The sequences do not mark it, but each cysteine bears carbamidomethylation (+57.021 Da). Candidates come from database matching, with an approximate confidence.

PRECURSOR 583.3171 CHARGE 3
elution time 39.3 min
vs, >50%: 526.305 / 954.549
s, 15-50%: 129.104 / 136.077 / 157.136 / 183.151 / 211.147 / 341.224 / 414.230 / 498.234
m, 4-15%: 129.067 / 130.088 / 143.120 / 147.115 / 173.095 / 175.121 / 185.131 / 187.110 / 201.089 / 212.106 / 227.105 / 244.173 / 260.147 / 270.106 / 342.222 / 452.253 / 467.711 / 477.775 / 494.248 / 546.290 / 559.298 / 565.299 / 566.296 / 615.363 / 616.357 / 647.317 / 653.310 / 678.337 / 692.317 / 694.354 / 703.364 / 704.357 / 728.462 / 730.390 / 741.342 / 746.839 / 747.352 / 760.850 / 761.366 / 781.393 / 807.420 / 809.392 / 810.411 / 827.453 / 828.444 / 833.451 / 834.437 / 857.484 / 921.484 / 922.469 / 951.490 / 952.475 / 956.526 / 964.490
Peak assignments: 341.224 (y(3)), 129.104 (y(1)-H2O), 414.230 (y(7)++), 827.453 (y(7)), 147.115 (y(1)), 921.484 (b(9)), 616.357 (y(5)), 730.390 (y(6)), 452.253 (y(4)-NH3), 694.354 (b(7)), 130.088 (y(1)-NH3), 810.411 (y(7)-NH3), 807.420 (b(8)), 129.067 (b(2)), 565.299 (b(6)), 704.357 (b(13)++)
Peptide matches:
- AGSIVHELNPNFQPPK (near certain)
Mods: none | Theoretical neutral mass: 1746.9053 Da | Precursor mass error: +13.8 ppm | Intensity explained: 23% | Cleavages seen: 9 of 15 | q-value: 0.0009 | Source protein: Asparagine--tRNA ligase, cytoplasmic (NARS1, O43776) | Location: 370-385 | Taxon: Homo sapiens | Peptide ends: one end was not made by the enzyme

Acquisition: The sample under study is from Homo sapiens. Experimental condition: strain: HK-2; material: cells; treatment: sodium oxalate. Enzymatic digestion was performed using trypsin. The fragmentation method was HCD, and the measurements were made on Q Exactive.